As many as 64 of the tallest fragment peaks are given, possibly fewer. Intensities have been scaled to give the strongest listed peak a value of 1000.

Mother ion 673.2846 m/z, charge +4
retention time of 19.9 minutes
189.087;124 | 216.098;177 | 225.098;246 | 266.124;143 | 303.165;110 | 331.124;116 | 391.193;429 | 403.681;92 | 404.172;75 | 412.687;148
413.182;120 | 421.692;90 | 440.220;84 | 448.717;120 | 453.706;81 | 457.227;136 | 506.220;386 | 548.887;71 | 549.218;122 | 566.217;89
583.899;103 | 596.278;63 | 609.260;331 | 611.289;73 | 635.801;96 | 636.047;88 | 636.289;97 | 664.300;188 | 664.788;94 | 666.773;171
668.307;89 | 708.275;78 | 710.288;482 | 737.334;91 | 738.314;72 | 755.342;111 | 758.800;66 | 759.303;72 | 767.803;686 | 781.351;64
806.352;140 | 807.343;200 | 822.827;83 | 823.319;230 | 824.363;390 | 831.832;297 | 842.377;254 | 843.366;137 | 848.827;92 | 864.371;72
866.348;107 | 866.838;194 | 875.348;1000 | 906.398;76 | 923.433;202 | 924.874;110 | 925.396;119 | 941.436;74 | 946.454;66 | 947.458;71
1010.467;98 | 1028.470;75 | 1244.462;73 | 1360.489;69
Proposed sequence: TSR[Deamidated]HQGSSVSQDSDSERHSDDSER
Certainty: very likely, 90%
Elemental formula: C101H160N38O49
Matched intensity: 74%
Organism: Homo sapiens
Order not shown by the fragments: T1-S2, R3-Q5, S15-H18, S19-D20, S22-R24
Labelled peaks:
189.087 → b2
216.098 → internal SQ
225.098 → internal HS
266.124 → internal HQ
331.124 → internal SQD
391.193 → y3
412.687 → b8-18(2+)
413.182 → b8-17(2+)
421.692 → b8(2+)
506.220 → y4
583.899 → y15(3+)
609.260 → y10(2+)
611.289 → b5
636.289 → b12(2+)
666.773 → y11(2+)
668.307 → b6
708.275 → y6
710.288 → y12(2+)
737.334 → b7-18
738.314 → b7-17
755.342 → b7
758.800 → y13-18(2+)
759.303 → y13-18(2+) M+1
767.803 → y13(2+)
822.827 → y14-18(2+)
823.319 → y14-17(2+)
824.363 → b8-18
831.832 → y14(2+)
842.377 → b8
866.348 → y15-18(2+)
866.838 → y15-17(2+)
875.348 → y15(2+)
923.433 → b9-18
924.874 → y16(2+)
941.436 → b9
1010.467 → b10-18
1028.470 → b10

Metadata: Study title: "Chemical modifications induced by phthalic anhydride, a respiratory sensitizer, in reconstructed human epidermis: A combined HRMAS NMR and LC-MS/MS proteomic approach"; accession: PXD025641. Organism(s): Homo sapiens. Sample details: material: reconstructed human epidermis; treatment: phthalic anhydride (13C). Protease used: trypsin. Instrument for these spectra: Q Exactive HF.